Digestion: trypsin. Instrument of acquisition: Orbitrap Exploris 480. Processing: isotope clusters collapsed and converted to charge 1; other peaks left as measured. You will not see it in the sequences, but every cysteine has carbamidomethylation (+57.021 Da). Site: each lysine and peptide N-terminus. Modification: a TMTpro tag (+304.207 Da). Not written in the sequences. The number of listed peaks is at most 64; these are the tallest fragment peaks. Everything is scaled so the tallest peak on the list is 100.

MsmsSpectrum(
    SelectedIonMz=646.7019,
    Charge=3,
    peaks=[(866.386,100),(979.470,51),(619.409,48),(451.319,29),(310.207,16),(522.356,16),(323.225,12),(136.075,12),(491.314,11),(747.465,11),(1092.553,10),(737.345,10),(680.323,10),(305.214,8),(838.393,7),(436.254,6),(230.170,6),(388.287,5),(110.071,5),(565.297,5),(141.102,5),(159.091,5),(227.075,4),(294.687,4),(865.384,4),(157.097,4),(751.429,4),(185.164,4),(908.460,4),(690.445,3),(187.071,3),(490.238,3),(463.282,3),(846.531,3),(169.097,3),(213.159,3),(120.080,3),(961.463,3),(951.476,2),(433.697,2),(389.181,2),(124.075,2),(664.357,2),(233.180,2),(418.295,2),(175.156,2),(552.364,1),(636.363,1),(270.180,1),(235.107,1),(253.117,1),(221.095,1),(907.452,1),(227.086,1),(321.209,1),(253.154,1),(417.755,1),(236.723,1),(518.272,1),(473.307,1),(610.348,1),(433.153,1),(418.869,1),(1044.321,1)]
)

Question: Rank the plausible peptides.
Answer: MEDGEILVGAPAK, confident

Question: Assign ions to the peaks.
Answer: 141.102 = internal AP-CO, 157.097 = internal VG, 169.097 = internal AP, 185.164 = internal LV-CO, 187.071 = internal GE, 213.159 = internal LV, 270.180 = internal LVG, 305.214 = intact tag, 310.207 = y3 2+, 436.254 = b1, 451.319 = y1, 522.356 = y2, 565.297 = b2, 619.409 = y3, 680.323 = b3, 690.445 = y4, 737.345 = b4, 747.465 = y5, 838.393 = a5, 846.531 = y6, 866.386 = b5, 951.476 = a6, 961.463 = b6-H2O, 979.470 = b6, 1092.553 = b7

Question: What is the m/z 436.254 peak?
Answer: That's b1 at m/z 436.254, in other words the first residue (M), charge 1+.

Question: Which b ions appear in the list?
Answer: b1, b2, b3, b4, b5, b6 and b7.

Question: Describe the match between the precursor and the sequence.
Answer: Referenced to the computed m/z of 646.7002, the error is +2.6 ppm.

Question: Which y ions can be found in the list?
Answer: y1, y2, y3, y4, y5 and y6.